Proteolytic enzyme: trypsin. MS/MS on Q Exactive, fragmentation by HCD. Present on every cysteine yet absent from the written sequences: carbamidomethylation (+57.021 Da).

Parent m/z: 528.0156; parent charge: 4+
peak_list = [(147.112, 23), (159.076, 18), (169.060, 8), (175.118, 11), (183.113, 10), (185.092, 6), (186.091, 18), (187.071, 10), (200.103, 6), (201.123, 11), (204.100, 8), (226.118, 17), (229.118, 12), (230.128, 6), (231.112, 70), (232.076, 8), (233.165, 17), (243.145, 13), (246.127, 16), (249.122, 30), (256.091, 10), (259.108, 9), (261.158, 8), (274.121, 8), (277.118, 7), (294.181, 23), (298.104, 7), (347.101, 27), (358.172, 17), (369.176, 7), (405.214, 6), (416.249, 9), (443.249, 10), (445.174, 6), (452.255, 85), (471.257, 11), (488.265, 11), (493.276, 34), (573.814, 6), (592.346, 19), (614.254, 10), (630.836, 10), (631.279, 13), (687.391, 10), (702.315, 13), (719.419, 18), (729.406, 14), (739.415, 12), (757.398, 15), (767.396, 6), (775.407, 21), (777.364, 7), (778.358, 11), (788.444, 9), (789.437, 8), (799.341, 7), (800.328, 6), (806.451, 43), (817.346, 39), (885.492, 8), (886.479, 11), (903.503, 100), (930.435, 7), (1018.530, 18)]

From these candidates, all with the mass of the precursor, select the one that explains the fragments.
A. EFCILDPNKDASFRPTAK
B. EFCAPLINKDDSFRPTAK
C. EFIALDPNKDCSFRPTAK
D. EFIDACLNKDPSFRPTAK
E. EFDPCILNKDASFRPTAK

The answer is D. Matched b and y ions by option: 6 for A, 5 for B, 5 for C, 11 for D and 5 for E.

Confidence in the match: secure, 99%
Interpreted peaks: y(1)+ +K at 147.112 | y(4)+ +PTA at 416.249 | y(6)+ +FR at 719.419 | y(7)+ +S at 806.451 | y(8)+ +P at 903.503 | y(8)++ at 452.255 | y(9)+ +D at 1018.530 | y(10)++ +K at 573.814 | y(11)++ +N at 630.836 | y(13)++ +CL at 767.396 | b(2)+ +EF at 277.118 | y(2)-NH3+ at 201.123 | y(7)-H2O+ at 788.444 | y(8)-H2O+ at 885.492 | y(8)-NH3+ at 886.479 | y(8)-H2O++ at 443.249 | b(2)-H2O+ at 259.108 | a(2)+ at 249.122 | internal DA-CO at 159.076 | internal PS at 185.092 | internal DA at 187.071 | internal ID at 229.118 | internal AC at 232.076 | internal FI-CO at 233.165 | internal NK at 243.145 | internal CL-CO at 246.127 | internal FI at 261.158 | internal CL at 274.121 | internal DAC at 347.101 | internal NKD at 358.172 | internal LNKD at 471.257